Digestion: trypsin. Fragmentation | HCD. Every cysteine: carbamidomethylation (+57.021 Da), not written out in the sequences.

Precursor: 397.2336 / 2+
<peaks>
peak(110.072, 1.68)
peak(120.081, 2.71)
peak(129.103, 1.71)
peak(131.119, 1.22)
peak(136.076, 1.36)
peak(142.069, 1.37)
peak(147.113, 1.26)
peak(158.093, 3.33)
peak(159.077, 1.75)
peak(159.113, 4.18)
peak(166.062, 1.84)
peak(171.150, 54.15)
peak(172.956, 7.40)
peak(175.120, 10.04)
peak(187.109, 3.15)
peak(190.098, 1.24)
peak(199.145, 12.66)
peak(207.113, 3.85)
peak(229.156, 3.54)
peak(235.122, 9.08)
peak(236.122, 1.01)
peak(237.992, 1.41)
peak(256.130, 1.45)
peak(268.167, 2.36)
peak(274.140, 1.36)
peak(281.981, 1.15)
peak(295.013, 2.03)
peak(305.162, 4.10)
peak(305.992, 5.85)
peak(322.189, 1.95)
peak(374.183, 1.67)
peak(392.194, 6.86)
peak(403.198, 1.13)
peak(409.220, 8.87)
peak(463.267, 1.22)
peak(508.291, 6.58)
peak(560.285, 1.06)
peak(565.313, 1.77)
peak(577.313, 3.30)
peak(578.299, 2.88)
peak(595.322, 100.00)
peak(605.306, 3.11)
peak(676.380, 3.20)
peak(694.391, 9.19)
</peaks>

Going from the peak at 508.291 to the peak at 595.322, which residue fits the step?
The match is serine (S): gap 87.031, residue mass 87.032.

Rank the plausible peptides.
VVSVSFR
Estimated probability: 0.99

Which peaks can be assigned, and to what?
120.08 → Imm-F
158.09 → y1-NH3+
159.11 → int. VS-CO
171.15 → a2+
175.12 → y1+
187.11 → int. VS
199.15 → b2+
256.13 → int. SVS-H2O
268.17 → b3-H2O+
274.14 → int. SVS
305.16 → y2-NH3+
322.19 → y2+
392.19 → y3-NH3+
409.22 → y3+
508.29 → y4+
577.31 → y5-H2O+
578.30 → y5-NH3+
595.32 → y5+
676.38 → y6-H2O+
694.39 → y6+

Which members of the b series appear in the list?
b2.